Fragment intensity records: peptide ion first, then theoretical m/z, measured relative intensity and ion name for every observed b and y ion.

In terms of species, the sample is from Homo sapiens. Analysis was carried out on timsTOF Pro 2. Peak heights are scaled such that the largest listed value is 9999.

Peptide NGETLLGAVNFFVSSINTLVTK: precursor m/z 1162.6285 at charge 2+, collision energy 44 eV
* 248.160 -> 9999 <y2>
* 515.246 -> 4299 <b5>
* 756.389 -> 2199 <b8>
* 855.457 -> 3300 <b9>
* 1061.620 -> 3401 <y10>
* 1116.568 -> 4399 <b11>
* 1355.757 -> 3501 <y12>

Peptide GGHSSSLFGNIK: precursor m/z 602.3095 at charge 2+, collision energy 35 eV
* 252.109 -> 7475 <b3>
* 339.141 -> 9999 <b4>
* 426.173 -> 4631 <b5>
* 431.261 -> 8422 <y4>
* 513.205 -> 5790 <b6>
* 578.330 -> 7475 <y5>
* 773.358 -> 4526 <b8>
* 778.446 -> 2842 <y7>
* 830.379 -> 8842 <b9>
* 865.478 -> 4421 <y8>
* 944.422 -> 2210 <b10>
* 952.510 -> 3051 <y9>

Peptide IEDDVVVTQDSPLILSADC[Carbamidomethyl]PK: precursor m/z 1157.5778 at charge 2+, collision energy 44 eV
* 358.161 -> 1754 <b3>
* 404.196 -> 3684 <y3>
* 473.188 -> 3859 <b4>
* 519.223 -> 7016 <y4>
* 572.256 -> 6664 <b5>
* 590.260 -> 6576 <y5>
* 671.325 -> 9999 <b6>
* 677.292 -> 6401 <y6>
* 770.393 -> 5527 <b7>
* 790.376 -> 1930 <y7>
* 871.441 -> 5703 <b8>
* 903.460 -> 2106 <y8>
* 999.499 -> 5439 <b9>
* 1113.597 -> 6054 <y10>
* 1114.526 -> 7016 <b10>
* 1200.629 -> 3508 <y11>
* 1201.558 -> 3071 <b11>
* 1315.656 -> 4384 <y12>
* 1544.762 -> 5878 <y14>
* 1643.831 -> 3772 <y15>

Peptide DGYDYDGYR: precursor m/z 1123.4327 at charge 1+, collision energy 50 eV
* 338.182 -> 9999 <y2>
* 395.204 -> 6425 <y3>
* 510.231 -> 5107 <y4>
* 673.294 -> 6205 <y5>
* 729.236 -> 6352 <b6>
* 949.321 -> 803 <b8>
* 1008.406 -> 3940 <y8>

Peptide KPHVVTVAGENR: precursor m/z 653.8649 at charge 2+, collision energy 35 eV
* 226.155 -> 4509 <b2>
* 289.162 -> 4912 <y2>
* 363.214 -> 4045 <b3>
* 462.282 -> 4565 <b4>
* 475.226 -> 2946 <y4>
* 546.263 -> 2254 <y5>
* 561.351 -> 3237 <b5>
* 645.331 -> 3296 <y6>
* 746.379 -> 3698 <y7>
* 761.467 -> 1272 <b7>
* 832.504 -> 3178 <b8>
* 845.448 -> 9999 <y8>
* 944.516 -> 5146 <y9>
* 1081.575 -> 1272 <y10>